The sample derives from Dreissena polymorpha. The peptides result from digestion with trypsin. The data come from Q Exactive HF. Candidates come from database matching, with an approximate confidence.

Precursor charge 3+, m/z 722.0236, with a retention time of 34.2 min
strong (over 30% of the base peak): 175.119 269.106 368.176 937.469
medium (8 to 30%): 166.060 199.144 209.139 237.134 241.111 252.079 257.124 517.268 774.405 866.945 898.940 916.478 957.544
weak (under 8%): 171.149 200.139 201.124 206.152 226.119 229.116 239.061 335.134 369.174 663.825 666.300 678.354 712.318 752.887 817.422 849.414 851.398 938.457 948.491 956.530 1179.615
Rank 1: MHVVEIEM[Oxidation]NKYKENLDR (99%)
Theoretical neutral mass: 2163.0453 Da; Backbone bonds with an ion: 9 of 16; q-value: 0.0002; Protein match: Myosin motor domain-containing protein (DPMN_026642, A0A9D4RDQ0); Residues: 747-763; Species: Dreissena polymorpha; Neutral mass: 2163.049 Da; Residues the ladder does not order: M1-H2, E5-E7, N9-K10, K12-E13, N14-D16
Matched peaks: y1+ at 175.119, y4+ at 517.268, y6+ at 774.405, y7+ at 937.469, y9+ at 1179.615, y10++ at 663.825, y13++ at 849.414, y14++ at 898.940, y15++ at 948.491, b2+ at 269.106, b3+ at 368.176, y14-CH4SO++ at 866.945, y15-CH4SO++ at 916.478, a2+ at 241.111, internal VV-CO at 171.149, internal VV at 199.144, internal VE-CO at 201.124, internal HV-CO at 209.139, internal VE at 229.116, internal HV at 237.134